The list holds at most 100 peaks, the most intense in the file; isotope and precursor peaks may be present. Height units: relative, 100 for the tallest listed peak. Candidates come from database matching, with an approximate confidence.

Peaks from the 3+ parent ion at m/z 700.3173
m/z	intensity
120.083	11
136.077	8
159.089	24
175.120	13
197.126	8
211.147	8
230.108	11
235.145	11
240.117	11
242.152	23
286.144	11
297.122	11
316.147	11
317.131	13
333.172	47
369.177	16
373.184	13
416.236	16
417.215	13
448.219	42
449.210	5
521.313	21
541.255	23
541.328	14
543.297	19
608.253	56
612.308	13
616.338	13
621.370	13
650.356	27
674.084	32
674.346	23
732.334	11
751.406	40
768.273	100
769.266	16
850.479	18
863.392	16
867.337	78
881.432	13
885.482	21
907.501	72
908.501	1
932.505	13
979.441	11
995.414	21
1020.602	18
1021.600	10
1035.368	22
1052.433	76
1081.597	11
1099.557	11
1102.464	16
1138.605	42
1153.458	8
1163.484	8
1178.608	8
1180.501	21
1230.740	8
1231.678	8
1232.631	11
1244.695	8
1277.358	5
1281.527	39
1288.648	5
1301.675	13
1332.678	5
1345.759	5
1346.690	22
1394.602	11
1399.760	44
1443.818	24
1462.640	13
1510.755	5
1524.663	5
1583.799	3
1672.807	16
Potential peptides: {"GALMANFLTQGEVC[+57.0215]C[+57.0215]NGTR": "99%"}
PTMs: carbamidomethylation on C14 and carbamidomethylation on C15; Monoisotopic mass: 2097.9394 Da; Matched intensity: 18%; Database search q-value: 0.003; Measured neutral mass: 2097.930 Da
Ions assigned:
* 120.083 = imm(F)
* 175.120 = y1
* 242.152 = b3
* 373.184 = b4
* 541.255 = b6-NH3
* 995.414 = y8
* 1052.433 = y9
* 1163.484 = y10-NH3
* 1180.501 = y10
* 1281.527 = y11
* 1332.678 = b13
* 1394.602 = y12
* 1524.663 = y13-NH3
Another precursor seems to contribute: ASSWWAHVEM[+15.9949]GPPDPILGVTEAFKR, 4+, precursor 700.10. Ions: y6 751.406, y7 850.479, y8 907.501, y9 1020.602, y11 1230.740, y12 1345.759

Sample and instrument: The proteins underwent trypsin digestion.